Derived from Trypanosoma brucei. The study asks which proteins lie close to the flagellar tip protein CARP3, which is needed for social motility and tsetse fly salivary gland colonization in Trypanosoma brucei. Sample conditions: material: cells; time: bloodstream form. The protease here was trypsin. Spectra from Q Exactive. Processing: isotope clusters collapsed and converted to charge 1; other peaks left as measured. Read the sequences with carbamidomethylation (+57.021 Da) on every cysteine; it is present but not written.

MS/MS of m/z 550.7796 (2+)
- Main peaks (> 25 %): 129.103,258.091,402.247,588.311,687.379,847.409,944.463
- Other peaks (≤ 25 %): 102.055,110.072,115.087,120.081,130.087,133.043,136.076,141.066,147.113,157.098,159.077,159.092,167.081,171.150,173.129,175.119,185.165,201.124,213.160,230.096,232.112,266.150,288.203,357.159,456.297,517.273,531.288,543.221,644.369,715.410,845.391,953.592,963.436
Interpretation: GVPCVADGGLR
Match confidence: almost certain
Chemical formula: C45H77N15O15S
Calculated mass: 1099.5444 Da
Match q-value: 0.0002
From protein: Inosine-5'-monophosphate dehydrogenase (P50098)
Location: 352-362
Organism: Trypanosoma brucei
Fragment matches: y9 = 944.46 | y7 = 687.38 | y8 = 847.41 | y6 = 588.31 | internal PC = 258.09 | a2 = 129.10 | y4 = 402.25 | internal PC-28 = 230.10 | y1 = 175.12 | y5 = 517.27 | internal VPC = 357.16 | internal PCVAD = 543.22 | b2 = 157.10 | y2 = 288.20 | immonium C(cam) = 133.04